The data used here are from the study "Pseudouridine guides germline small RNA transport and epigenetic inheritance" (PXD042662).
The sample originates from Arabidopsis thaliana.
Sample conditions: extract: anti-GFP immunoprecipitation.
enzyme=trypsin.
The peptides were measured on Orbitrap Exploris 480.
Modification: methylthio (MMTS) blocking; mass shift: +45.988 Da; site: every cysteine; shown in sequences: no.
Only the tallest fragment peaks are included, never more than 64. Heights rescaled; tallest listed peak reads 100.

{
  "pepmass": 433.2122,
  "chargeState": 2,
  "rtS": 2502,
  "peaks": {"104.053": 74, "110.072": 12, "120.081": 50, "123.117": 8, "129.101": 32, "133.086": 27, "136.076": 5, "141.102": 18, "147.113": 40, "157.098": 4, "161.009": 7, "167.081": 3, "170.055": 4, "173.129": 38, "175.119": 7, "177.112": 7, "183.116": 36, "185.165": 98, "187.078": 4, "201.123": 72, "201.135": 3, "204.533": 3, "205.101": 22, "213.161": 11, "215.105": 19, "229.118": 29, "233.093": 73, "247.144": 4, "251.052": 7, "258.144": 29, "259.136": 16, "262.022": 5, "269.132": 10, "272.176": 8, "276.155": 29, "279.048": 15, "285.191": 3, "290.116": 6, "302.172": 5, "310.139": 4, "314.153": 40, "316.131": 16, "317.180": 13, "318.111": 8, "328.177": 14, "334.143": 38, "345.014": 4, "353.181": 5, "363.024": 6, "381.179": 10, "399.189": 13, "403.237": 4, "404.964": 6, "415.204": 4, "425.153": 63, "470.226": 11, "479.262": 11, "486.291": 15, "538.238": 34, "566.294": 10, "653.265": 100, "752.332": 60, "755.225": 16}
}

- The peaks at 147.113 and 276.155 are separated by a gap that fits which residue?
  The peaks are 129.042 apart, matching glutamate (E) with residue mass 129.043.

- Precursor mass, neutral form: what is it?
  864.410 Da, i.e. (m/z − 1.00728) × 2.

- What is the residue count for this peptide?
  Its length is 7 residues.

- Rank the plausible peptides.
  IVDICEK, probability 99%

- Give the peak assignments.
  653.27 [y5]; 185.17 [a2]; 425.15 [y3]; 752.33 [y6]; 147.11 [y1]; 538.24 [y4]; 129.10 [y1-H2O]; 258.14 [y2-H2O]; 276.16 [y2]; 213.16 [b2]

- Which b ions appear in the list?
  b2.

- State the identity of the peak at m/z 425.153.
  m/z 425.153 is assigned as y3, that is, the last 3 residues (CEK), charge 1+.

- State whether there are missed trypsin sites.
  It has none.